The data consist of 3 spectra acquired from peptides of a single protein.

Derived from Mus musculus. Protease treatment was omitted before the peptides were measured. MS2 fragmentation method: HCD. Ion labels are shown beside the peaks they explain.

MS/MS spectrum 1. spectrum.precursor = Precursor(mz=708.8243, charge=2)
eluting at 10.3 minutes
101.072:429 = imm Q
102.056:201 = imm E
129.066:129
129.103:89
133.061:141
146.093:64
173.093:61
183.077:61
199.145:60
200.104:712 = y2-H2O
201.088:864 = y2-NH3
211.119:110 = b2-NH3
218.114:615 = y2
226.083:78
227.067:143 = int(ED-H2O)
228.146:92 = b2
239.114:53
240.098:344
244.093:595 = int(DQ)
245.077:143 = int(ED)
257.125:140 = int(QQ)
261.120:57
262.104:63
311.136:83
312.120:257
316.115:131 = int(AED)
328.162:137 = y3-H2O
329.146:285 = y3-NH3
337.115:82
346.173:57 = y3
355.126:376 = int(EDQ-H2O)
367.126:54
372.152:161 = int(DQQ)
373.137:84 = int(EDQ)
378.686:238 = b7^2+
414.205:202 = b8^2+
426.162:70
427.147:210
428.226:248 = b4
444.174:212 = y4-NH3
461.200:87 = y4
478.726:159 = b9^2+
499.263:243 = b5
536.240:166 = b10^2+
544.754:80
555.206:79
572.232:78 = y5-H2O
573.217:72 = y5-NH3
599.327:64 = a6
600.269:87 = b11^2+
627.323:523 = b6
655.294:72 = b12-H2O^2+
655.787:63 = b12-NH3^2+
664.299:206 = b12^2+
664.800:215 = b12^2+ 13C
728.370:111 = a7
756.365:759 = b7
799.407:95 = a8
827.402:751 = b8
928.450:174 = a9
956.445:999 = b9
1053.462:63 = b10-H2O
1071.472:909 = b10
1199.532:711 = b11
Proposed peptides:
#1 ARAEAQEAEDQQA | firm

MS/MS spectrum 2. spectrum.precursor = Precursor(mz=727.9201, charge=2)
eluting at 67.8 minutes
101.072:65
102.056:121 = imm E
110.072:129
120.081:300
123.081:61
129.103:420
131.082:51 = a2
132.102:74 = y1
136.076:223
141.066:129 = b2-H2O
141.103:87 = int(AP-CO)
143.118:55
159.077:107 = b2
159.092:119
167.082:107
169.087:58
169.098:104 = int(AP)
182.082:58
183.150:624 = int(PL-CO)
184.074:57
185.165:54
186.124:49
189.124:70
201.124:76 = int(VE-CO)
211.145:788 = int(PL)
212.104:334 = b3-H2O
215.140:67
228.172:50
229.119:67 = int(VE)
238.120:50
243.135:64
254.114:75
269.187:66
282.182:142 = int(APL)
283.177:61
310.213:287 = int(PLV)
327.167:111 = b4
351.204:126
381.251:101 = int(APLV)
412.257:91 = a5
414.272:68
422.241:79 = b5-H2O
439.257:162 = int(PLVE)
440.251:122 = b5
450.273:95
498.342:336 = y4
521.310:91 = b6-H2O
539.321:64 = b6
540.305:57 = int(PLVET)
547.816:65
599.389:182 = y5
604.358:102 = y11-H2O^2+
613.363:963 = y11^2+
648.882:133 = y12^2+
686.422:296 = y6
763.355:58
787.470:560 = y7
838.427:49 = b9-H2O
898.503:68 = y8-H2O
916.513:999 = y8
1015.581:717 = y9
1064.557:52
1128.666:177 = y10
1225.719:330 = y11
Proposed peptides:
#1 ASAPLVETSTPLRL | firm

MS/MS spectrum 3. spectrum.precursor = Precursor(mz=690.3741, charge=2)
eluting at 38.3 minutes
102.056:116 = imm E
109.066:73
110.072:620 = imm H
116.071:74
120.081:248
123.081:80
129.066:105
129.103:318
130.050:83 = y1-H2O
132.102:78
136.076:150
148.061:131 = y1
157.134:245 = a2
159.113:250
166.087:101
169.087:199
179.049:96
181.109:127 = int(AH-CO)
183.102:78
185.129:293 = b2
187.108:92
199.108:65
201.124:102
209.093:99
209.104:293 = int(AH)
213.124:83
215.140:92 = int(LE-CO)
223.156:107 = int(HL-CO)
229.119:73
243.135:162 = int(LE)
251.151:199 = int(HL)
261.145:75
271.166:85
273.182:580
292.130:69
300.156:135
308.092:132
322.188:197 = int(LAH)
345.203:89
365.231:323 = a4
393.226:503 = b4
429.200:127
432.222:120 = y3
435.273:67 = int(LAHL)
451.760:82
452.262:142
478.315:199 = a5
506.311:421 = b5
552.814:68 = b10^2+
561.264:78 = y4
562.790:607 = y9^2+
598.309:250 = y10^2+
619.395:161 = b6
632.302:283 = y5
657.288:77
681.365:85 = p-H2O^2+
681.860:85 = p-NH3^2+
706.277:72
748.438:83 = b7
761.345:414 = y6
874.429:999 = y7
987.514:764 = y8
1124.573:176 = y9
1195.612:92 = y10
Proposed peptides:
#1 ALAHLLEAERQE | firm

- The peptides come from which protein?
  ProSAAS (Pcsk1n, Q9QXV0).

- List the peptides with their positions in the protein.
  ASAPLVETSTPLRL (46-59), ALAHLLEAERQE (78-89), ARAEAQEAEDQQA (91-103).

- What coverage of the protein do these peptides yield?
  Sequence coverage: 39/258 residues, 15%.